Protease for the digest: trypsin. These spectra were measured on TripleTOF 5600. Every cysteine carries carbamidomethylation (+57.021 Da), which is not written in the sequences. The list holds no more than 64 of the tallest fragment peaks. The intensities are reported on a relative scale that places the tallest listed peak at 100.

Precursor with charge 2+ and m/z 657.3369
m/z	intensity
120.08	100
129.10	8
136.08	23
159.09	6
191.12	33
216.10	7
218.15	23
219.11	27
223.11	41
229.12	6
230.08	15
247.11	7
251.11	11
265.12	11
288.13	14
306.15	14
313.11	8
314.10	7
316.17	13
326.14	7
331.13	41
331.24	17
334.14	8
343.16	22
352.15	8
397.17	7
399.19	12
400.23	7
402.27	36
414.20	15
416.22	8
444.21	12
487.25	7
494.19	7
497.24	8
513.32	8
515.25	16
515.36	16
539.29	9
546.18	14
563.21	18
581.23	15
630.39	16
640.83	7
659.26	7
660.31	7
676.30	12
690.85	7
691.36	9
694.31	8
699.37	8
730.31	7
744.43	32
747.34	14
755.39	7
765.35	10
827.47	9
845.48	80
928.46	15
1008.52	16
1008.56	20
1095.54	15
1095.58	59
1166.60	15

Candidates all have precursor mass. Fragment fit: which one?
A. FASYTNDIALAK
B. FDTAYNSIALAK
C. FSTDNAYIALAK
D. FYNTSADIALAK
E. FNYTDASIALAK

FASYTNDIALAK, listed as A. The number of matched b and y ions is 12 for A, 5 for B, 5 for C, 6 for D and 5 for E.

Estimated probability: 0.99
Interpreted peaks: {"imm(F)": 120.08, "y1-H2O": 129.10, "imm(Y)": 136.08, "a2": 191.12, "internal-TN": 216.10, "y2": 218.15, "b2": 219.11, "internal-SY-CO": 223.11, "internal-DI": 229.12, "internal-ND": 230.08, "internal-YT-H2O": 247.11, "internal-SY": 251.11, "internal-YT": 265.12, "b3-H2O": 288.13, "b3": 306.15, "internal-TND-H2O": 313.11, "internal-TND": 331.13, "y3": 331.24, "internal-SYT-H2O": 334.14, "internal-NDI": 343.16, "internal-SYT": 352.15, "y4": 402.27, "internal-NDIA": 414.20, "internal-TNDI": 444.21, "internal-YTND": 494.19, "y5": 515.36, "y10-H2O^2": 539.29, "y6": 630.39, "y7": 744.43, "y8-H2O": 827.47, "y8": 845.48, "y9": 1008.52, "y10": 1095.58, "y11": 1166.60}